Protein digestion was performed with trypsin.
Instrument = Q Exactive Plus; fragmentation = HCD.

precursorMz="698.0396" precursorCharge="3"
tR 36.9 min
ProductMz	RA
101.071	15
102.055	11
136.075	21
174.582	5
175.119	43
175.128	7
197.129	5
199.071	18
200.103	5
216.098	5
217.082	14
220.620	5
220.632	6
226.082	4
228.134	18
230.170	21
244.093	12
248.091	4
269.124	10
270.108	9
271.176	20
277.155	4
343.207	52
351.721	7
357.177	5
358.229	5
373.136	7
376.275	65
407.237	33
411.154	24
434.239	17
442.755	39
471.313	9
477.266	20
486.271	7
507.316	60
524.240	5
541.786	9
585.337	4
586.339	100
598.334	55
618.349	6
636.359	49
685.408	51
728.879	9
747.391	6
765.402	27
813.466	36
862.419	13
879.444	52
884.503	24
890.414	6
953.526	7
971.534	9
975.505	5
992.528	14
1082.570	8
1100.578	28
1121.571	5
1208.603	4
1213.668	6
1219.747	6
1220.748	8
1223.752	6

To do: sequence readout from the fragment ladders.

Neutral mass 2091.097 Da (precursor m/z 698.0396, 3+).

The y series goes from the C-terminus, and its starting value is water plus a proton (19.018):
y1 376.275: +357.257 = K(+229.16)
y2 507.316: +131.041 = M
y3 636.359: +129.043 = E
y4 765.402: +129.043 = E
y5 879.444: +114.042 = N
y6 992.528: +113.084 = L/I
y7 1121.571: +129.043 = E
y8 1208.603: +87.032 = S
Spacing between the final y ion and MH+: 883.50 = a gap that this step does not resolve

b ladder (N-terminus first), start = proton (1.007):
b? 358.229: +357.222 = a gap that may be Q, or A + G, after taking off the terminal +229.16 (this step gives no order)
b? 471.313: +113.084 = L/I
b? 586.339: +115.026 = D
b? 685.408: +99.069 = V
b? 813.466: +128.058 = Q
b? 884.503: +71.037 = A
b? 971.534: +87.031 = S
b? 1100.578: +129.044 = E
b? 1213.668: +113.090 = L/I

From these steps alone: <357.222>LDVQASELNEEMK(+229.16). Leu and Ile weigh the same, so both are written L.

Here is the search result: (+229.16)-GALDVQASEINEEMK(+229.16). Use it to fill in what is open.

- (+229.16)-GA: calculated 357.222, observed 357.222
The whole peptide comes to 2091.092 Da, against 2091.097 measured.

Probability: 0.99
Fragment ions:
* 376.275 = y1
* 507.316 = y2
* 636.359 = y3
* 765.402 = y4
* 879.444 = y5
* 992.528 = y6
* 1121.571 = y7
* 1208.603 = y8
* 358.229 = b2
* 471.313 = b3
* 586.339 = b4
* 685.408 = b5
* 813.466 = b6
* 884.503 = b7
* 971.534 = b8
* 1100.578 = b9
* 1213.668 = b10
* 618.349 = y3-H2O
* 747.391 = y4-H2O
* 862.419 = y5-NH3
* 975.505 = y6-NH3
* 953.526 = b8-H2O
* 1082.570 = b9-H2O
* 199.071 = internal SE-H2O
* 200.103 = internal QA
* 216.098 = internal NE-CO
* 217.082 = internal SE
* 226.082 = internal NE-H2O
* 228.134 = internal VQ
* 244.093 = internal NE
* 357.177 = internal EIN
* 373.136 = internal NEE
* 101.071 = imm. Q
* 102.055 = imm. E
* 230.170 = whole tag